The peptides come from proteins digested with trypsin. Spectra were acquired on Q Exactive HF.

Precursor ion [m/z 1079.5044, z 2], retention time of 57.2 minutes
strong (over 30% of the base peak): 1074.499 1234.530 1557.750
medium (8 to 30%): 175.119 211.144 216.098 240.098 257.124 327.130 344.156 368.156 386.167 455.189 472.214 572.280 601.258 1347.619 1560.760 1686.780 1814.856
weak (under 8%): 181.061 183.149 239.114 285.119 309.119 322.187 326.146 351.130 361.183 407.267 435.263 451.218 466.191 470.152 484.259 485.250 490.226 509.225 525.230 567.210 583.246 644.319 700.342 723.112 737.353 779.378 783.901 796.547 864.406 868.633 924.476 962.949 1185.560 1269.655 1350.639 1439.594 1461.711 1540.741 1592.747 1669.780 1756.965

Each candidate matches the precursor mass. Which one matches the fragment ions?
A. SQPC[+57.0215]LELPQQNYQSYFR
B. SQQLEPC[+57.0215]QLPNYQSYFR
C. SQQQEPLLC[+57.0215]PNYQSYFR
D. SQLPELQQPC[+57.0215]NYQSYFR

(C)

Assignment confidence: 99%
Annotated peaks: {"1557.750": "y12+", "1074.499": "y8+", "1234.530": "y9+", "216.098": "b2+", "1347.619": "y10+", "257.124": "int QQ", "601.258": "b5+", "344.156": "b3+", "1686.780": "y13+", "472.214": "b4+", "386.167": "int QQE", "368.156": "int QQE-H2O", "175.119": "y1+", "572.280": "y4+", "1814.856": "y14+", "455.189": "b4-NH3+", "327.130": "b3-NH3+", "211.144": "int PL", "583.246": "b5-H2O+", "700.342": "y5+", "322.187": "y2+", "779.378": "y12++", "485.250": "y3+", "1669.780": "y13-NH3+", "962.949": "y15-H2O++", "183.149": "int PL-CO", "924.476": "b8+", "326.146": "b3-H2O+", "484.259": "int PLLC[+57.0215]"}